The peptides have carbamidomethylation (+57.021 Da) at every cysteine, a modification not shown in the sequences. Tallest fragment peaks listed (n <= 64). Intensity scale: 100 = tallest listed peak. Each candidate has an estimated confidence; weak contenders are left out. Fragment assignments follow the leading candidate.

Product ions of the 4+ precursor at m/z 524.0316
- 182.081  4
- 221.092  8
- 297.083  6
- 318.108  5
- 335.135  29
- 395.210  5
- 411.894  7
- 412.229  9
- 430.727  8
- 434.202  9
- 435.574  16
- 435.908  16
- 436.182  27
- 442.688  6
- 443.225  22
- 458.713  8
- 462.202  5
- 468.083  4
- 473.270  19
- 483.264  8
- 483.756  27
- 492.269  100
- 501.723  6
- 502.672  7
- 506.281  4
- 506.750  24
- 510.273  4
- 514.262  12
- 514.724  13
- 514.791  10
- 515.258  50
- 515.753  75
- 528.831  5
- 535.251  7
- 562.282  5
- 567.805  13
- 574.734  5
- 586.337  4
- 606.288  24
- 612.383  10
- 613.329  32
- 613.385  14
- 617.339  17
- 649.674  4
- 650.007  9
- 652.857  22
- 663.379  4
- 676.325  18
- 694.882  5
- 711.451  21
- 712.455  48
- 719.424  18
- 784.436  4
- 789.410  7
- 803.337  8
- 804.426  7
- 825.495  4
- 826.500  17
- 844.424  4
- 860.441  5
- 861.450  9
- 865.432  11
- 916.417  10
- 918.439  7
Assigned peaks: 562.28 -> y6, 676.33 -> y7, 789.41 -> y8, 395.21 -> y8^2+, 860.44 -> y9, 430.73 -> y9^2+, 567.81 -> b10^2+, 617.34 -> b11^2+, 411.89 -> b11^3+, 652.86 -> b12^2+, 435.57 -> b12^3+, 473.27 -> b13^3+, 649.67 -> b19^3+, 412.23 -> b11^3+ isotope, 435.91 -> b12^3+ isotope, 650.01 -> b19^3+ isotope
First choice: HGRQNTLLDVVAINDSGGVK - fairly confident
Modified residues: none; Error: -2.5 ppm; Intensity explained: 19%; Backbone bonds with an ion: 6 of 19; From protein: Glyceraldehyde-3-phosphate dehydrogenase A, chloroplastic (GAPA, P50362); Organism: Chlamydomonas reinhardtii; Specificity: one end was not made by the enzyme

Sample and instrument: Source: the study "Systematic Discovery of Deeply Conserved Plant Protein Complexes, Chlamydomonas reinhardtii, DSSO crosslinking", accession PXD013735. Sampled organism(s): Chlamydomonas reinhardtii. Co-fractionation and crosslinking mass spectrometry to discover conserved protein complexes in Chlamydomonas reinhardtii. A native cell extract was separated by size exclusion chromatography. Each fraction was crosslinked with DSSO and digested with trypsin or chymotrypsin, and each digest was run twice. Conditions of this sample: run type: fraction series; strain: UTEX 90; material: whole-cell native extract; treatment: DSSO crosslinking (0.5 mM, 1 hour); extract: size exclusion chromatography fraction of native extract; fraction: SEC fraction 13. Protease for the digest: chymotrypsin. Mass spectrometer: Orbitrap Fusion Lumos. Fragmentation method: CID.